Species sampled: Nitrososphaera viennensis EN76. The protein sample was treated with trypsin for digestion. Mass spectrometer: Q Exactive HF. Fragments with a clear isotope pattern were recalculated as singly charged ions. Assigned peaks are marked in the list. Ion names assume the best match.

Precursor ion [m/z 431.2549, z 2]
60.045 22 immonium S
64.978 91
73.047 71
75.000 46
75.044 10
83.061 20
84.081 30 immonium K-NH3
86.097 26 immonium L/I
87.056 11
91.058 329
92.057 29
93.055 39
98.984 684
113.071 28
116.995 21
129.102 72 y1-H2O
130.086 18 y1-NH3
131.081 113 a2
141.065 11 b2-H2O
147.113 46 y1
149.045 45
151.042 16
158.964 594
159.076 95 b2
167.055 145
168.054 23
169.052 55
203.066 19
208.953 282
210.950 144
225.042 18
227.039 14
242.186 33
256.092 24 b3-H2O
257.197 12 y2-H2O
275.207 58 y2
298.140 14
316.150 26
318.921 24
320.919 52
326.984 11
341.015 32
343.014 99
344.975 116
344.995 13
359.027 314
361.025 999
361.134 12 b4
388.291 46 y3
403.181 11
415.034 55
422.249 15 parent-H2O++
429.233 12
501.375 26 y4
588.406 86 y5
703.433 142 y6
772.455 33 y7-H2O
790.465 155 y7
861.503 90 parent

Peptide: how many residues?
Its length is 8 residues.

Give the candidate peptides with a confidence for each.
ASN(deam)SIIKK, 0.99

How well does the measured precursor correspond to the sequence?
A theoretical m/z of 431.2556 puts the error at -1.7 ppm.

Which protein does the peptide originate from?
ABC uptake transporter, permease protein (NVIE_024170, A0A060HU95), residues 9 to 16.

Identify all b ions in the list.
b2 and b4.

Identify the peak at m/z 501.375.
You are looking at y4 at m/z 501.375, which corresponds to the last 4 residues (IIKK), charge 1+.